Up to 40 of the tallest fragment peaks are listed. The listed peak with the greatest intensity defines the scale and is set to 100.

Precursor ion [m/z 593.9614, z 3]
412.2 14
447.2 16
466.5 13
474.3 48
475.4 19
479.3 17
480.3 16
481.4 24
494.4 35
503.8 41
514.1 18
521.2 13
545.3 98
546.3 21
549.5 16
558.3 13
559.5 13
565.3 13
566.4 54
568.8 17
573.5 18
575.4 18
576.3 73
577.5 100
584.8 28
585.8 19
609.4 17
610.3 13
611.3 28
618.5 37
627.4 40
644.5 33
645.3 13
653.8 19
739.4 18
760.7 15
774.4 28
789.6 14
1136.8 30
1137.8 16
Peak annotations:
- 474.3: y4
- 545.3: y5
- 644.5: y6
- 568.8: b11 2+
- 618.5: b12 2+
- 653.8: b13 2+
- 627.4: y6-NH3
- 609.4: b12-H2O 2+
- 789.6: y15-H2O 2+ or b8-H2O
- 475.4: y4 isotope
- 546.3: y5 isotope
- 645.3: y6 isotope
Sequences that fit:
  ALATYASEEEAVADALR (prob. 0.60)

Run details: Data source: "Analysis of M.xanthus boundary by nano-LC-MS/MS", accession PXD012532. The sample originates from Myxococcus xanthus DK 1622. Recorded for this sample: strain: DK1622; material: colony cells from interaction zone; medium: CTT agar (1.5%); pairing: wild type with wild type (non-boundary); genotype: wild type. Protein digestion was performed with trypsin. Fragment spectra were generated by CID and measured on LTQ Orbitrap Velos. Low-resolution MS/MS; allow 0.5 m/z on fragment masses.